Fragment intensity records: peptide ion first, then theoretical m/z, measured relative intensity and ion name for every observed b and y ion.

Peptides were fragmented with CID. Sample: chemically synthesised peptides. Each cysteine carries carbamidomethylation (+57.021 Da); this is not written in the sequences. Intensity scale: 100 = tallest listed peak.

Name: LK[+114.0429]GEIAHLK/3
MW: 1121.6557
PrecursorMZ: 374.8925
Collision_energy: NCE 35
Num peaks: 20
147.113 2 y1
199.132 4 y3(2+)
234.650 4 y4(2+)
260.197 3 y2
271.650 3 b4(2+)
291.192 12 y5(2+)
355.713 1 y6(2+)
356.229 100 b2
363.711 7 b6(2+)
384.224 11 y7(2+)
397.256 8 y3
432.240 8 b7(2+)
468.293 17 y4
488.782 3 b8(2+)
505.293 22 y8(2+)
542.293 11 b4
581.377 8 y5
655.377 4 b5
726.414 2 b6
767.441 3 y7

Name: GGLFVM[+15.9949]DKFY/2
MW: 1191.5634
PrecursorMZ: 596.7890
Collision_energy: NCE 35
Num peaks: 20
182.081 31 y1
228.134 11 b3
329.150 34 y2
375.203 11 b4
409.691 2 y6(2+)
432.718 5 b8(2+)
457.245 9 y3
474.271 21 b5
483.225 35 y7(2+)
506.252 53 b9(2+)
539.768 15 y8(2+)
568.278 34 y9(2+)
572.271 14 y4
621.307 9 b6
719.307 39 y5
736.333 9 b7
818.375 39 y6
864.428 49 b8
965.444 22 y7
1011.497 100 b9

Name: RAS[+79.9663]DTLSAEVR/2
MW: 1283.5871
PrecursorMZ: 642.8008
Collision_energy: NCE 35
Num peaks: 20
228.146 23 b2
274.187 100 y2
395.144 4 b3
403.230 8 y3
474.267 10 y4
510.171 41 b4
529.232 1 y9(2+)
555.745 3 b10(2+)
561.299 30 y5
564.750 2 y10(2+)
611.219 6 b5
674.383 12 y6
724.303 2 b6
775.431 93 y7
811.335 4 b7
882.372 3 b8
890.458 41 y8
1011.414 45 b9
1057.456 23 y9
1110.483 10 b10

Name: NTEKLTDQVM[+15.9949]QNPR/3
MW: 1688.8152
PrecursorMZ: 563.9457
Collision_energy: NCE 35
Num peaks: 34
175.119 18 y1
216.098 10 b2
257.640 2 y4(2+)
272.172 28 y2
293.663 2 b5(2+)
331.158 25 y5(2+)
344.187 5 b6(2+)
345.140 3 b3
380.692 30 y6(2+)
386.215 20 y3
401.701 7 b7(2+)
444.721 14 y7(2+)
465.730 30 b8(2+)
473.235 6 b4
502.235 26 y8(2+)
514.273 51 y4
515.264 51 b9(2+)
552.759 66 y9(2+)
586.320 9 b5
588.782 9 b10(2+)
609.301 9 y10(2+)
652.811 11 b11(2+)
661.309 100 y5
673.348 25 y11(2+)
687.367 16 b6
709.833 29 b12(2+)
737.870 99 y12(2+)
758.359 6 b13(2+)
760.377 17 y6
788.393 9 y13(2+)
802.394 9 b7
888.436 3 y7
930.453 29 b8
1029.521 7 b9